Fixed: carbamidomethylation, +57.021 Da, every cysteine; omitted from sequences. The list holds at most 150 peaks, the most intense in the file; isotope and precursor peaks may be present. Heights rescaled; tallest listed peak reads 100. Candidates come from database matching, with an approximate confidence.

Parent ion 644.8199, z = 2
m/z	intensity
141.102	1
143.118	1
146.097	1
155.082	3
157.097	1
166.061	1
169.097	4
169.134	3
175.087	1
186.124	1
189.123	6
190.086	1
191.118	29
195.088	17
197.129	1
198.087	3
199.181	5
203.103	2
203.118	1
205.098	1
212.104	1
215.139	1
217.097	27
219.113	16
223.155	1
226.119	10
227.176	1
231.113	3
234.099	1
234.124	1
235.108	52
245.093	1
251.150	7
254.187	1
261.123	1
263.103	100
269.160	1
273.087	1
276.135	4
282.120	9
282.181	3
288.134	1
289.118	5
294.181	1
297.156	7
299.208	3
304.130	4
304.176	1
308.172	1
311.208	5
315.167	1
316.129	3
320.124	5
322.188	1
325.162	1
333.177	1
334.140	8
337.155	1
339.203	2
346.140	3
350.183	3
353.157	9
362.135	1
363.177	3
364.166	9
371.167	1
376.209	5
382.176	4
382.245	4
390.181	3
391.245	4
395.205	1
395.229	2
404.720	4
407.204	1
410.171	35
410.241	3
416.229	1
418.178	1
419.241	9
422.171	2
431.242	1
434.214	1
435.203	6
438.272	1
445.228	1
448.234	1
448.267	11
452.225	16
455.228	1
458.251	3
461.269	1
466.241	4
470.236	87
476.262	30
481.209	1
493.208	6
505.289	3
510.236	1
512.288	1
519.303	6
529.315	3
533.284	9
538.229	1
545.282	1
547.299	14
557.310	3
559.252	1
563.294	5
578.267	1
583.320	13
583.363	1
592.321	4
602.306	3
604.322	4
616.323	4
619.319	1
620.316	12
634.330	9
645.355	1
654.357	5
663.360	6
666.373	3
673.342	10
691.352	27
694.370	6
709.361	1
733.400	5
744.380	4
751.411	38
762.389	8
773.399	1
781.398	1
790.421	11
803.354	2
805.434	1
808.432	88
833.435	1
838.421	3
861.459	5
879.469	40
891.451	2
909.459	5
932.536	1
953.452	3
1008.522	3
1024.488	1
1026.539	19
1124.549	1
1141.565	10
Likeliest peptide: FDFAGPAIHGSAV
Probability correct: 0.99
Mods: none
Theoretical neutral mass: 1287.6248 Da
Cleavages seen: 10 of 12
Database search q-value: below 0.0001
Measured neutral mass: 1287.625 Da
Fragment assignments: 263.103 b2, 808.432 y9, 470.236 y5, 235.108 a2, 879.469 y10, 751.411 y8, 410.171 b3, 476.262 int. PAIHG, 191.118 int. FA-CO, 1026.539 y11, 195.088 int. HG, 219.113 int. FA, 452.225 y5-H2O, 583.320 y6, 790.421 y9-H2O, 1141.565 y12, 226.119 int. AGP, 419.241 int. PAIH, 282.120 int. HGS, 353.157 int. HGSA, 334.140 int. DFA, 297.156 int. AGPA, 251.150 int. IH, 189.123 y2, 861.459 y10-H2O, 654.357 y7, 563.294 int. PAIHGS, 376.209 y8++, 733.400 y8-H2O, 404.720 y9++, 169.097 int. PA, 382.176 a3, 276.135 int. FAG, 155.082 int. GP, 1008.522 y11-H2O, 282.181 int. PAI, 339.203 int. GPAI, 315.167 y4-H2O, 538.229 b5, 481.209 b4, 510.236 a5, 395.205 int. IHGS, 308.172 int. IHG, 223.155 int. IH-CO, 141.102 int. PA-CO, 333.177 y4, 245.093 b2-H2O, 322.188 int. AIH

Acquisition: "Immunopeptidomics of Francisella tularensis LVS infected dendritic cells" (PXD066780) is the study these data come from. The peptides were not produced by a protease digestion step. Spectra from Q Exactive.